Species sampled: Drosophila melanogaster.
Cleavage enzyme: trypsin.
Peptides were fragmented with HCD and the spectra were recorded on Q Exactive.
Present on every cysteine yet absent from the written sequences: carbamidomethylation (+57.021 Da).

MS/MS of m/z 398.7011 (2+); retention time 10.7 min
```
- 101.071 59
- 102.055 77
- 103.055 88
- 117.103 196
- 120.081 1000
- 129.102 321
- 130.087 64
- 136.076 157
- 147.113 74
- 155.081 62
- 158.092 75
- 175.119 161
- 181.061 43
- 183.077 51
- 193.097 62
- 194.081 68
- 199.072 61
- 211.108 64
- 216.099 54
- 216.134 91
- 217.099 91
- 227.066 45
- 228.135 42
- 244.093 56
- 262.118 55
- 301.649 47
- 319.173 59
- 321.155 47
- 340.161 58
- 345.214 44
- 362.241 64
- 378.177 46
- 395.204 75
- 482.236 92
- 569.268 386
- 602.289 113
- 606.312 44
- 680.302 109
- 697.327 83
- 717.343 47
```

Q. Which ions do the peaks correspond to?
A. Imm-Q = 101.07, Imm-Y = 136.08, y1-NH3 = 158.09, y1 = 175.12, b2-NH3 = 211.11, b2 = 228.14, y2-NH3 = 321.16, y6-H2O 2+ = 340.16, y3-NH3 = 378.18, y3 = 395.20, y4 = 482.24, y5 = 569.27, y6-NH3 = 680.30, y6 = 697.33

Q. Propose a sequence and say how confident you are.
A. VQSSGYR [near certain, 99%]

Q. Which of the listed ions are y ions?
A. y1, y3, y4, y5 and y6.